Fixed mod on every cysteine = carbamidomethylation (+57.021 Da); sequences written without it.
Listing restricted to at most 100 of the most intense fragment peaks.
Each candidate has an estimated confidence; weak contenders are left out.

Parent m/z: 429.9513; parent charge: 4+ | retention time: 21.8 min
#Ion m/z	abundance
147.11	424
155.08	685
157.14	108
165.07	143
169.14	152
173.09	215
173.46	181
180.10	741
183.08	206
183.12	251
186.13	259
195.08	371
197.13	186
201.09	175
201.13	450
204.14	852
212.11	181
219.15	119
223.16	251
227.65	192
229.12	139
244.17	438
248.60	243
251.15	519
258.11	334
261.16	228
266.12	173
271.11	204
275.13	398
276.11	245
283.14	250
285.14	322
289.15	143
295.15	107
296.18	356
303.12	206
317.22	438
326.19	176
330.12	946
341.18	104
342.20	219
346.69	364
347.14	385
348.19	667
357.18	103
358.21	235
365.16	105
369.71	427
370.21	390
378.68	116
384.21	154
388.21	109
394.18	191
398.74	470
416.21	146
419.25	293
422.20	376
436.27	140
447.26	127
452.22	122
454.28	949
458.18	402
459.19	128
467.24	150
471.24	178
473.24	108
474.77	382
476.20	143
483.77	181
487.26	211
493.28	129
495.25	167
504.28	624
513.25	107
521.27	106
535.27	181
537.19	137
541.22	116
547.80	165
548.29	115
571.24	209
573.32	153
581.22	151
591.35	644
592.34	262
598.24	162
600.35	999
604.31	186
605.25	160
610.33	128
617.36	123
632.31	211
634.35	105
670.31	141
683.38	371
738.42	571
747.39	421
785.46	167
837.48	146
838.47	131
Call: EAM(ox)QM(ox)GAEVFHHLGK
Est. probability: 99%
Other contenders: none found
Formula: C73H113N21O23S2; Calculated mass: 1715.7760 Da; Precursor mass error: +0.1 ppm; Explained intensity: 35%; Bond coverage: 10 of 14; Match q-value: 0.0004; Protein match: Enolase (eno, Q8RI55); Taxon: Fusobacterium nucleatum; Measured neutral mass: 1715.776 Da; Stretches of unproven order: E1-A2, M3-M5, G6-A7
What each peak is: 147.11 (y1), 173.09 (a2), 183.08 (b2-H2O), 186.13 (y2-H2O), 201.09 (b2), 204.14 (y2), 227.65 (y4++), 296.18 (y5++), 317.22 (y3), 330.12 (b3-H2O), 347.14 (internal AM(ox)Q), 357.18 (internal GAEV), 369.71 (y6++), 384.21 (internal VFH), 388.21 (internal HHL), 419.25 (y7++), 422.20 (internal FHH), 436.27 (y4-H2O), 454.28 (y4), 458.18 (b4-H2O), 474.77 (y8-H2O++), 483.77 (y8++), 513.25 (internal EVFH), 521.27 (internal VFHH), 547.80 (y10++), 591.35 (y5), 738.42 (y6), 837.48 (y7)

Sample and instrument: Species: Fusobacterium nucleatum subsp. nucleatum ATCC 23726. The study maps the RNA landscape of Fusobacterium nucleatum and tests the regulatory sRNA FoxI by proteomics. Total protein or outer membrane fractions were analysed from bacteria carrying an empty vector, a FoxI overexpression plasmid, or a plasmid expressing the mutant FoxI-3C, with a gel region of interest analysed. The sample: strain: ATCC 23726. The peptides come from proteins digested with trypsin. MS instrument: Orbitrap Fusion | fragmentation: HCD.